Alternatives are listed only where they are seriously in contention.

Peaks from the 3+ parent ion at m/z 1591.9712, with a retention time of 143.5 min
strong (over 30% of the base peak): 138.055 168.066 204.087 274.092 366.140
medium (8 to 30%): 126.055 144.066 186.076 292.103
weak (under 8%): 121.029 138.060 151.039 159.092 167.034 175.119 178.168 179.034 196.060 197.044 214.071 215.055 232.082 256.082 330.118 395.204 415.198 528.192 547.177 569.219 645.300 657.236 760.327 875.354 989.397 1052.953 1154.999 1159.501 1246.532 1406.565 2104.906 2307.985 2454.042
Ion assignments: 204.087 is ox HexNAc | 138.055 is ox HexNAc fragment | 168.066 is ox HexNAc-2H2O | 366.140 is ox HexHexNAc | 274.092 is ox NeuAc-H2O | 186.076 is ox HexNAc-H2O | 292.103 is ox NeuAc | 144.066 is ox HexNAc fragment | 645.300 is y(5) | 760.327 is y(6) | 2307.985 is Y1 | 989.397 is y(8) | 1246.532 is y(11) | 1159.501 is y(10) | 528.192 is ox Hex2HexNAc | 395.204 is y(3) | 1406.565 is y(12) | 415.198 is b(3) | 657.236 is ox HexHexNAcNeuAc | 159.092 is Imm-W | 2104.906 is Y0 | 1052.953 is Y0++ | 875.354 is y(7) | 2454.042 is Y1+Fuc | 175.119 is y(1)
Plausible peptides:
1) LDWLGN[Glycan:HexNAc7Hex5Fuc1NeuAc1]C[Carbamidomethyl]SGLNDDSYGYR - highly likely, 90%
Chemical formula: C193H297N33O104S
Calculated monoisotopic mass: 4772.8687 Da
Error: +4.8 ppm
Explained intensity: 88%
Bond coverage: 10 of 17
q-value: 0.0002
Protein match: Sodium/potassium-transporting ATPase subunit beta-1 (Atp1b1, P14094)
Protein positions: 153-170
Species: Mus musculus
Observed mass: 4772.892 Da

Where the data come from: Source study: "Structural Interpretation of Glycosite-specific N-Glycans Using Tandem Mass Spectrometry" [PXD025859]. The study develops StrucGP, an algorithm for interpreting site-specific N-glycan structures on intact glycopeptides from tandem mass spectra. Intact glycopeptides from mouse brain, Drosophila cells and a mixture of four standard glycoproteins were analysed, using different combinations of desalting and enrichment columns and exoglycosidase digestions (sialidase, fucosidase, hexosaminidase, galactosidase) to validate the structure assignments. The peptides result from digestion with trypsin. Which instrument and fragmentation? Orbitrap Fusion Lumos and HCD.